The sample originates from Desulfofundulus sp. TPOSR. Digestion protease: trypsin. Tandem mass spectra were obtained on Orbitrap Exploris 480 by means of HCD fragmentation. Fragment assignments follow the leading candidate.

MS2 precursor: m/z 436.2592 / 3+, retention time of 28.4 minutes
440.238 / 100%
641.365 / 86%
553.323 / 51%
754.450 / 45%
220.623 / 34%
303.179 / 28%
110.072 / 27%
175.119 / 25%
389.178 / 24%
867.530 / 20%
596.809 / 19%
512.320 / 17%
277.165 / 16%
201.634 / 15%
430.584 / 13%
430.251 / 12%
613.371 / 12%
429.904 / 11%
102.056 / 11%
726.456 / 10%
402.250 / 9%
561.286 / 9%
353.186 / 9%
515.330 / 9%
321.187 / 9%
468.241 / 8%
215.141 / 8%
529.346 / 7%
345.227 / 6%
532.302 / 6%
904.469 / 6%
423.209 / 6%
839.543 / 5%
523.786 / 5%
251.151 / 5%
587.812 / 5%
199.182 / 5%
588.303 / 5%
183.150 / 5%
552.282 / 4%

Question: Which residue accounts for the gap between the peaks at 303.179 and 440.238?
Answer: Subtraction gives 137.059, which matches the residue mass of histidine (H) (137.059).

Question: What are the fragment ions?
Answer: 175.119 y1 +R, 303.179 y2 +Q, 440.238 y3 +H, 220.623 y3++, 553.323 y4 +L, 277.165 y4++, 512.320 b4, 641.365 b5 +E, 321.187 b5++, 754.450 b6 +I, 867.530 b7 +L, 423.209 y3-NH3, 613.371 a5, 726.456 a6, 839.543 a7, 430.584 precursor-NH3+++, 251.151 LH internal, 102.056 imm(E), 110.072 imm(H)

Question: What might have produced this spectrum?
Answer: LRLEEILHQR, confident

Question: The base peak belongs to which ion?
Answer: The ion at m/z 440.238 is y3, corresponding to the last 3 residues (HQR), charge 1+.

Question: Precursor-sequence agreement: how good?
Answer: Error in ppm: +3.1 (calculated m/z 436.2578).